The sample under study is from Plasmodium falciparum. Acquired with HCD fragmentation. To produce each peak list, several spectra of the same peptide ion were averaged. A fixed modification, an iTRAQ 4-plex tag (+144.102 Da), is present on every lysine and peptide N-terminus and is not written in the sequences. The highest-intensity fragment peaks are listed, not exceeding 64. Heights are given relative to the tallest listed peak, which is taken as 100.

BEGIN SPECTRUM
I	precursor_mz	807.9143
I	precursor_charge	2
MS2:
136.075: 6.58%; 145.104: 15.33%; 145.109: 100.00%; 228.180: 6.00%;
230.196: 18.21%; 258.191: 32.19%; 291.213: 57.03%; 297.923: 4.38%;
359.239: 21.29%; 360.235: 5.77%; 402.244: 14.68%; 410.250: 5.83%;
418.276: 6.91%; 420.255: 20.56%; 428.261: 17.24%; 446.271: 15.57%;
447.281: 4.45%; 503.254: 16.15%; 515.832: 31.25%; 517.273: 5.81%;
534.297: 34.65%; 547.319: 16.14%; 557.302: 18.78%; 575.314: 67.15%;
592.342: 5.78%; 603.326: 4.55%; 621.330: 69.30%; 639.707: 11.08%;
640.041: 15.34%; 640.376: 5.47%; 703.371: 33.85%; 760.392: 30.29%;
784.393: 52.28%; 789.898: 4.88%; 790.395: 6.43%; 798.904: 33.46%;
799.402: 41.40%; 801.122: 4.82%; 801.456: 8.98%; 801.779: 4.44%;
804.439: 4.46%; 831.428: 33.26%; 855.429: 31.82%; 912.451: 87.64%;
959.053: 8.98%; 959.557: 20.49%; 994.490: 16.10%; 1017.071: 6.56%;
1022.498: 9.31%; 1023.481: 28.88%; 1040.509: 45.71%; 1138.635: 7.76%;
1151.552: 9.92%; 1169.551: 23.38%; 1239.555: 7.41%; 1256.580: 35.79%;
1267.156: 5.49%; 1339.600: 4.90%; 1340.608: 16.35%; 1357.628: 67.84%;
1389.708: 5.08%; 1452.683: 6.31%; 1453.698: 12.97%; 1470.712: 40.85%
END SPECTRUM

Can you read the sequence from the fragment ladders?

With m/z 807.9143 and charge 2+, the precursor has a neutral mass of 1613.814 Da.

y ladder, read from the C-terminal end, beginning with water plus a proton (19.018):
y1 291.213: +272.195 = K(+144.10)
y2 420.255: +129.042 = E
y3 534.297: +114.042 = N
y4 621.330: +87.033 = S
y5 784.393: +163.063 = Y
y6 855.429: +71.036 = A
y7 912.451: +57.022 = G
y8 1040.509: +128.058 = Q
y9 1169.551: +129.042 = E
y10 1256.580: +87.029 = S
y11 1357.628: +101.048 = T
Mass difference, last y ion to MH+: 257.19 = L/I with the terminal +144.10

Series: b; read from: N-terminus; start: a proton (1.007):
b1 258.191: +257.184 = L/I with the terminal +144.10
b2 359.239: +101.048 = T
b3 446.271: +87.032 = S
b4 575.314: +129.043 = E
b5 703.371: +128.057 = Q
b6 760.392: +57.021 = G
b7 831.428: +71.036 = A
b8 994.490: +163.062 = Y

The matching peptide is ITSEQGAYSNEK; 1613.814 Da is its calculated mass. The steps do not tell L from I, so the letters chosen there are not shown by the ladders.

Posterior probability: 99%
Labelled peaks:
136.075: imm(Y)
145.109: whole tag
230.196: a1
258.191: b1
291.213: y1
359.239: b2
402.244: y2-H2O
418.276: a3
420.255: y2
428.261: b3-H2O
446.271: b3
447.281: b3 M+1
517.273: y3-NH3
534.297: y3
547.319: a4
557.302: b4-H2O
575.314: b4
603.326: y4-H2O
621.330: y4
703.371: b5
760.392: b6
784.393: y5
798.904: parent-H2O++
799.402: parent-NH3++
831.428: b7
855.429: y6
912.451: y7
994.490: b8
1022.498: y8-H2O
1023.481: y8-NH3
1040.509: y8
1169.551: y9
1239.555: y10-NH3
1256.580: y10
1340.608: y11-NH3
1357.628: y11